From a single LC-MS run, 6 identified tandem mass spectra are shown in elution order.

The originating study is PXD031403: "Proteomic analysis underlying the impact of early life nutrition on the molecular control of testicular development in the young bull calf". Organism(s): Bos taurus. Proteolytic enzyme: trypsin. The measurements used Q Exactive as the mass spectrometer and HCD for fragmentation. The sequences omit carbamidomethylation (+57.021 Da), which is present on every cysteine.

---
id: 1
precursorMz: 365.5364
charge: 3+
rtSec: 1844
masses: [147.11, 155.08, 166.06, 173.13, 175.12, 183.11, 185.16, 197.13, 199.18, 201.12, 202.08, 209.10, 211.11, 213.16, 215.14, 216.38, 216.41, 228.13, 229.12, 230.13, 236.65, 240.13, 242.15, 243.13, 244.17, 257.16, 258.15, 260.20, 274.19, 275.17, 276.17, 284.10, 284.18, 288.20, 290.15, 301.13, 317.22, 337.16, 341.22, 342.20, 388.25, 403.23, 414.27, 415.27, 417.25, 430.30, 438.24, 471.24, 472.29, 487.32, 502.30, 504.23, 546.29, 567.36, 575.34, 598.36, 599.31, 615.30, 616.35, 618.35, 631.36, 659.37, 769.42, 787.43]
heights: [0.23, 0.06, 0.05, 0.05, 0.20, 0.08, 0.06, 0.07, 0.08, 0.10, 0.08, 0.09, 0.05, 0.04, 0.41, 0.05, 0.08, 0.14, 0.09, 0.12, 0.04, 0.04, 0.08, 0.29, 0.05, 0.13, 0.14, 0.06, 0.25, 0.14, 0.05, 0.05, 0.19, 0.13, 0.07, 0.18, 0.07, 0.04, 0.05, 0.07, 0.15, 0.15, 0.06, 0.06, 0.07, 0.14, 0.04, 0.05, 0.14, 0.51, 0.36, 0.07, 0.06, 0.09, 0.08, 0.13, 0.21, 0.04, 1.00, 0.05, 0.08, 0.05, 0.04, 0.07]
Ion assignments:
- 175.12: y1 +R
- 288.20: y2 +L
- 417.25: y3 +E
- 546.29: y4 +E
- 659.37: y5 +L
- 787.43: y6 +Q
- 769.42: y6-H2O
Putative IDs: {"VAHQLEELR": "90%"}
Theoretical neutral mass: 1093.5880 Da; Protein: Chromogranin-A (CHGA, P05059); Observed mass: 1093.587 Da

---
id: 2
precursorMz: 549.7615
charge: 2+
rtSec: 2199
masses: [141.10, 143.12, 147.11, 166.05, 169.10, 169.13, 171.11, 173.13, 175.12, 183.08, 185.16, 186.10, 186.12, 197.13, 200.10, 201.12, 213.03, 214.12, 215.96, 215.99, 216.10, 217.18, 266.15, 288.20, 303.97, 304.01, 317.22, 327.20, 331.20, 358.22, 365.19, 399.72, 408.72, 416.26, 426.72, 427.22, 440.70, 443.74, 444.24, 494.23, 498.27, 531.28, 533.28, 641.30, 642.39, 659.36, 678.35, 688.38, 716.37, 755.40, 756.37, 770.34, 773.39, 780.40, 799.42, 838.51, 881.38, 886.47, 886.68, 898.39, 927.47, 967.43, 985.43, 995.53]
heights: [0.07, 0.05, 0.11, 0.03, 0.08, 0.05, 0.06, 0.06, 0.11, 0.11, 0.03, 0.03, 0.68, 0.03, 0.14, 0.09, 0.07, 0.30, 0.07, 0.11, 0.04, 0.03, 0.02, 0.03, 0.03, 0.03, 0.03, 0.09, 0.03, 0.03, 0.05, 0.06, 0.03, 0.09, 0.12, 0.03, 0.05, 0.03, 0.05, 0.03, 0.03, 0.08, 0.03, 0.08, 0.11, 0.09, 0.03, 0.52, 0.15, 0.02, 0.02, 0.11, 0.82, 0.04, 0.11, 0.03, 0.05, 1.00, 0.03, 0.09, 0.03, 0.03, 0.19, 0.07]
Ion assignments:
- 147.11: y1 +K
- 365.19: y3 +SM
- 494.23: y4 +E
- 641.30: y5 +F
- 770.34: y6 +E
- 898.39: y7 +Q
- 985.43: y8 +S
- 201.12: b2 +IS
- 440.70: y7-H2O 2+
- 173.13: a2
Putative IDs: {"ISQEFESMK": "90%"}
Theoretical neutral mass: 1097.5063 Da; Protein: GRIP and coiled-coil domain containing 2 (GCC2, E1BB16); Observed mass: 1097.508 Da
Likely interfering peptide: NVLGGQDQLR (2+, m/z 550.30): y1 175.12, b2 214.12, y2 288.20, b3 327.20, y3 416.26, y6 716.37, y7 773.39, y8 886.47

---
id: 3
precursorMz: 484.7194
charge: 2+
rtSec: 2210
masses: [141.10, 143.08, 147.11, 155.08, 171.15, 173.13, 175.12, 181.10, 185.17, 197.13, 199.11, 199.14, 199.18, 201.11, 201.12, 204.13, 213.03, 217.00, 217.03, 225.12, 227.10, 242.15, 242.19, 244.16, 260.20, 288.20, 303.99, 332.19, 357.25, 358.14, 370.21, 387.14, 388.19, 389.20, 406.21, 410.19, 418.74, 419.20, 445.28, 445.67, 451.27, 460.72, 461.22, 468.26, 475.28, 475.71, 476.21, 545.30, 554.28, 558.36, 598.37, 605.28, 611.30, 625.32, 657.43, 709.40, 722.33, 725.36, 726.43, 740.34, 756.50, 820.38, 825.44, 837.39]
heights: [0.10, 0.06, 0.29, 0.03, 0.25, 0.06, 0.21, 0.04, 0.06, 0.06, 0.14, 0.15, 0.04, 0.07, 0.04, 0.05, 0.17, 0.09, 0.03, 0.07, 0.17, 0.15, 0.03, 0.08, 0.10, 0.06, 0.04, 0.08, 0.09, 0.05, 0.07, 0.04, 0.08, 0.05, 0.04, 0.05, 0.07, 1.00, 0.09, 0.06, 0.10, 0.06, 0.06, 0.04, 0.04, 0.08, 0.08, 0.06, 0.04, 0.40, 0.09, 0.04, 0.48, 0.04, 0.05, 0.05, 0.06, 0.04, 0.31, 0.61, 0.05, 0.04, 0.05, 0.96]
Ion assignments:
- 175.12: y1 +R
- 288.20: y2 +I
- 451.27: y3 +Y
- 611.30: y4 +C
- 740.34: y5 +E
- 837.39: y6 +P
- 419.20: y6 2+
- 358.14: b3 +MPE
- 722.33: y5-H2O
- 410.19: y6-H2O 2+
- 201.11: a2
- 475.71: precursor-H2O 2+
- 199.11: internal PE-CO
- 227.10: internal PE
- 387.14: internal PEC
- 476.21: precursor-H2O 2+ isotope
Putative IDs: {"MPECYIR": "99%"}
Theoretical neutral mass: 967.4256 Da; Protein: U6 snRNA-associated Sm-like protein LSm4 (LSM4, Q3ZBK6); Observed mass: 967.424 Da

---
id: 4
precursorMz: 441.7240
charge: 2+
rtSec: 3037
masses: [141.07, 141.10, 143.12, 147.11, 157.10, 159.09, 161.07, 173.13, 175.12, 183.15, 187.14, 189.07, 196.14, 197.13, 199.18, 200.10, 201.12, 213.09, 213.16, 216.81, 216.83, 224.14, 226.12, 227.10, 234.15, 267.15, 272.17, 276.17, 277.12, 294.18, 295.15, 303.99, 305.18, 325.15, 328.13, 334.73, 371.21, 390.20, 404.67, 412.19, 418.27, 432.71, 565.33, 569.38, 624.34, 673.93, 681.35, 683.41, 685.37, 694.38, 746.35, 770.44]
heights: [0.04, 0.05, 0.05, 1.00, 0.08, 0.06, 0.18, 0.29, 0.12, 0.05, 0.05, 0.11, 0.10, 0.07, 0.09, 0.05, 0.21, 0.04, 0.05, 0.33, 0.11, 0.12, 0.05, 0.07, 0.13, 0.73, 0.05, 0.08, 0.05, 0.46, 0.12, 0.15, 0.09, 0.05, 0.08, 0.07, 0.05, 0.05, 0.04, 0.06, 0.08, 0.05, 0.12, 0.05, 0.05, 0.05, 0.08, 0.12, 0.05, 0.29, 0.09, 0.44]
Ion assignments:
- 147.11: y1 +K
- 234.15: y2 +S
- 305.18: y3 +A
- 418.27: y4 +L
- 565.33: y5 +F
- 694.38: y6 +E
- 189.07: b2 +GM
- 201.12: y4-NH3 2+
- 161.07: a2
- 390.20: internal EFL
Putative IDs: {"GMEFLASK": "99%"}
Theoretical neutral mass: 881.4317 Da; Observed mass: 881.433 Da

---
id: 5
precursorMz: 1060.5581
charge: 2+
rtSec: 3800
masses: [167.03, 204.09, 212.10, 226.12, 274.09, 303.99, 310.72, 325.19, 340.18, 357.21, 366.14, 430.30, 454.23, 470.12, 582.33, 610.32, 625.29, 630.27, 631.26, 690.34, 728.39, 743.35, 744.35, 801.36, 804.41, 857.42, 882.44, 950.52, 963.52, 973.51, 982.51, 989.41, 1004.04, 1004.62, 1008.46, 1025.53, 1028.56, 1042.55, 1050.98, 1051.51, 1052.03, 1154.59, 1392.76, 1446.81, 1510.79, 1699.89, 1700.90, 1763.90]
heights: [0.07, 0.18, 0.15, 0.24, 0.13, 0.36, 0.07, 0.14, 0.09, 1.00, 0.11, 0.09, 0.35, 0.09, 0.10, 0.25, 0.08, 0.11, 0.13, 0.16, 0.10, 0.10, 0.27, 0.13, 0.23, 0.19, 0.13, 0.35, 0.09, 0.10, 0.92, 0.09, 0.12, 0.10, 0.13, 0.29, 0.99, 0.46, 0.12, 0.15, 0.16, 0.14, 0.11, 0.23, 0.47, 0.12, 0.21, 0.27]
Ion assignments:
- 357.21: y3 +PQI
- 728.39: y7
- 1025.53: y10 +PEA
- 1510.79: y14
- 982.51: y18 2+
- 610.32: b6
- 1763.90: b17
- 882.44: b17 2+
- 340.18: y3-NH3
- 950.52: y18-CH4SO 2+
- 973.51: y18-H2O 2+
- 690.34: b7-NH3
- 582.33: a6
- 1028.56: precursor-CH4SO 2+
- 1052.03: precursor-NH3 2+
- 325.19: internal PNL
- 454.23: internal PNLE
Putative IDs: {"GVPNLEPIKM(ox)PEAGEGKPQI": "90%"}
Theoretical neutral mass: 2119.0983 Da; Protein: GAGE domain-containing protein (LOC100848555, A0A3Q1MN52); Observed mass: 2119.102 Da

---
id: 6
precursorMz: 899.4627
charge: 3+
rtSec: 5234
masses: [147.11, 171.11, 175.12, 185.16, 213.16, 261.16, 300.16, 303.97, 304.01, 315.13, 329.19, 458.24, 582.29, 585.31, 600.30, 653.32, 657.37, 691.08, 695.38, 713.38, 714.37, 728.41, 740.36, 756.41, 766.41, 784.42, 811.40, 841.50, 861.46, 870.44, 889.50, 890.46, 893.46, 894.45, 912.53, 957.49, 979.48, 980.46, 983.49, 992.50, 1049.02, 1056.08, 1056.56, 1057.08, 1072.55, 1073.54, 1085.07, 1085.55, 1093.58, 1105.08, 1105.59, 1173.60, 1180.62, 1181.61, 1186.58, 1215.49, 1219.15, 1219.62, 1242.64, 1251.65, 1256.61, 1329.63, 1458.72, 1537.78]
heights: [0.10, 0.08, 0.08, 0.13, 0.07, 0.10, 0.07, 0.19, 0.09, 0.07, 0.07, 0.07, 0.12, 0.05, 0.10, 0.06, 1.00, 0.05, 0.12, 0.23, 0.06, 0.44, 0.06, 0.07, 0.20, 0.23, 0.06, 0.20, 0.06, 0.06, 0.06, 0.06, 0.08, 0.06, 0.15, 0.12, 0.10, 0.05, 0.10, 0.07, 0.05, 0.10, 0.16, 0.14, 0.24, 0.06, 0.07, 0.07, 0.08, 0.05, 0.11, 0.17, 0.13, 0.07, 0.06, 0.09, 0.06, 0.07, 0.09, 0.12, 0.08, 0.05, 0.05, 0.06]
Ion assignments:
- 175.12: y1 +R
- 657.37: y6
- 329.19: y6 2+
- 728.41: y7 +A
- 841.50: y8 +L
- 912.53: y9 +A
- 1072.55: y10 +C
- 1173.60: y11 +T
- 992.50: y21 2+
- 1049.02: y22 2+ +L
- 1105.59: y23 2+ +L
- 315.13: b4
- 600.30: b7 +ATL
- 713.38: b8 +L
- 784.42: b9 +A
- 983.49: y21-H2O 2+
- 582.29: b7-H2O
- 695.38: b8-H2O
- 766.41: b9-H2O
- 893.46: precursor-H2O 3+
- 171.11: internal GL
Putative IDs: {"AGGEATLLAPSAEAGGGLTCALAPQGSLR": "90%"}
Theoretical neutral mass: 2695.3599 Da; Protein: DNA-directed RNA polymerase I subunit RPA34 (POLR1G, F6QVL1); Observed mass: 2695.366 Da
Likely interfering peptide: IFASQASGFSDALTGVVK (2+, m/z 899.47): y1 147.11, b2 261.16, y9 889.50, y11 1093.58, y12 1180.62, y13 1251.65, y16 1537.78